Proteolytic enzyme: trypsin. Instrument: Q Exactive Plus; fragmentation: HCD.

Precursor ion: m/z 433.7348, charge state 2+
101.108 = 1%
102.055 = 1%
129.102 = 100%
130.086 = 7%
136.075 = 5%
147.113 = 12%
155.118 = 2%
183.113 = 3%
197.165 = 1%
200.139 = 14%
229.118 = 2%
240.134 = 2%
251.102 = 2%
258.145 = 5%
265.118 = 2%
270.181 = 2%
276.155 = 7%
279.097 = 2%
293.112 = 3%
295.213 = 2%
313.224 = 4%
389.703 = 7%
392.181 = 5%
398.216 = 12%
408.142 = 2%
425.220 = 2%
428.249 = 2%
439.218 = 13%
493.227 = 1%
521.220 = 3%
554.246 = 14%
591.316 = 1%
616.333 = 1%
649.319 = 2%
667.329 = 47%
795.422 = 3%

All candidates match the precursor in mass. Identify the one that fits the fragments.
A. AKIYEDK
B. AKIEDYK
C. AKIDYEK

Final answer: C, AKIDYEK.

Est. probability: 99%
Explained peaks: 147.113 y1+ +K | 276.155 y2+ +E | 439.218 y3+ +Y | 554.246 y4+ +D | 667.329 y5+ +I | 795.422 y6+ +K | 398.216 y6++ | 200.139 b2+ +AK | 313.224 b3+ +I | 428.249 b4+ +D | 591.316 b5+ +Y | 129.102 y1-H2O+ | 130.086 y1-NH3+ | 258.145 y2-H2O+ | 649.319 y5-H2O+ | 389.703 y6-NH3++ | 183.113 b2-NH3+ | 295.213 b3-H2O+ | 425.220 p-NH3++ | 229.118 ID internal | 251.102 DY-CO internal | 265.118 YE-CO internal | 279.097 DY internal | 293.112 YE internal | 392.181 IDY internal | 408.142 DYE internal | 521.220 IDYE internal | 101.108 Imm-K | 102.055 Imm-E | 136.075 Imm-Y